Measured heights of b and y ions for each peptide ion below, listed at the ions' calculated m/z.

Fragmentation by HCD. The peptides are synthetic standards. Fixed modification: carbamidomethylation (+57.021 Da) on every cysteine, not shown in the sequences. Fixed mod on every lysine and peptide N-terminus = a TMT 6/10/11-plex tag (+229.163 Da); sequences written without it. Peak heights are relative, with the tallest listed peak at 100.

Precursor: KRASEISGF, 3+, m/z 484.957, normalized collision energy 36
#1 166.086/58 <y1>
#2 223.108/25 <y2>
#3 310.140/2 <y3>
#4 372.268/2 <b2++>
#5 451.303/5 <b4++>
#6 515.824/100 <b5++>
#7 572.366/21 <b6++>
#8 615.882/28 <b7++>
#9 644.393/29 <b8++>
#10 1030.641/4 <b5>

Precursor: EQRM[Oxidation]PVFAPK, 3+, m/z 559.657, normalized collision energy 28
#1 237.168/29 <y2++>
#2 272.686/6 <y3++>
#3 322.190/44 <b3++>
#4 359.213/44 <b1>
#5 376.276/17 <y1>
#6 395.708/48 <b4++>
#7 444.281/8 <y6++>
#8 473.328/100 <y2>
#9 493.768/34 <b6++>
#10 517.799/7 <y7++>
#11 544.366/39 <y3>
#12 567.302/27 <b7++>
#13 602.821/32 <b8++>
#14 643.372/7 <b3>
#15 659.879/34 <y9++>
#16 691.434/45 <y4>
#17 790.502/6 <y5>
#18 887.555/20 <y6>

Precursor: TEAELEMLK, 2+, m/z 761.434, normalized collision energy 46
#1 331.218/43 <b1>
#2 376.276/38 <y1>
#3 460.260/90 <b2>
#4 489.360/16 <y2>
#5 531.298/52 <b3>
#6 620.400/11 <y3>
#7 660.340/100 <b4>
#8 749.443/4 <y4>
#9 773.424/29 <b5>
#10 862.527/3 <y5>
#11 902.467/29 <b6>
#12 991.570/1 <y6>
#13 1033.507/3 <b7>

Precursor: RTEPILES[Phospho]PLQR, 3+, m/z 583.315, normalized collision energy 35
#1 175.119/86 <y1>
#2 193.639/6 <b1++>
#3 244.163/5 <b2++>
#4 303.178/15 <y2>
#5 308.684/85 <b3++>
#6 357.211/34 <b4++>
#7 386.271/4 <b1>
#8 413.753/50 <b5++>
#9 416.262/6 <y3>
#10 470.295/49 <b6++>
#11 487.319/5 <b2>
#12 513.314/100 <y4>
#13 534.816/57 <b7++>
#14 616.362/10 <b3>
#15 713.414/5 <b4>
#16 826.498/17 <b5>
#17 939.582/6 <b6>

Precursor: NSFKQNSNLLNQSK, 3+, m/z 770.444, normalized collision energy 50
#1 344.213/100 <b1>
#2 376.276/81 <y1>
#3 431.245/98 <b2>
#4 463.308/77 <y2>
#5 468.289/20 <b4++>
#6 532.319/22 <b5++>
#7 566.830/12 <y8++>
#8 578.314/53 <b3>
#9 589.340/27 <b6++>
#10 591.366/25 <y3>
#11 623.851/5 <y9++>
#12 632.856/15 <b7++>
#13 689.878/34 <b8++>
#14 705.409/35 <y4>
#15 746.420/3 <b9++>
#16 818.493/16 <y5>
#17 931.577/3 <y6>
#18 935.571/10 <b4>
#19 1378.748/3 <b8>

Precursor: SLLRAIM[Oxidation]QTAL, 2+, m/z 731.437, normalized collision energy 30
#1 132.102/4 <y1>
#2 203.139/7 <y2>
#3 304.187/4 <y3>
#4 317.202/10 <b1>
#5 385.758/2 <b5++>
#6 430.286/5 <b2>
#7 432.245/4 <y4>
#8 442.300/6 <b6++>
#9 515.818/7 <b7++>
#10 543.370/7 <b3>
#11 579.281/3 <y5>
#12 579.847/14 <b8++>
#13 630.371/69 <b9++>
#14 665.889/100 <b10++>
#15 770.509/3 <b5>
#16 883.593/8 <b6>
#17 919.503/2 <y8>
#18 1030.628/2 <b7>
#19 1032.587/4 <y9>
#20 1145.671/4 <y10>
#21 1259.734/2 <b9>

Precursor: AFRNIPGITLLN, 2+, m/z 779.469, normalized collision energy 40
#1 133.061/38 <y1>
#2 246.145/24 <y2>
#3 301.207/10 <b1>
#4 448.276/6 <b2>
#5 464.782/8 <b6++>
#6 493.293/51 <b7++>
#7 549.835/52 <b8++>
#8 600.359/100 <b9++>
#9 604.377/7 <b3>
#10 656.901/20 <b10++>
#11 713.443/3 <b11++>
#12 718.420/11 <b4>
#13 727.435/2 <y7>
#14 831.504/6 <b5>
#15 985.578/11 <b7>
#16 1098.662/5 <b8>
#17 1199.710/8 <b9>
#18 1312.794/3 <b10>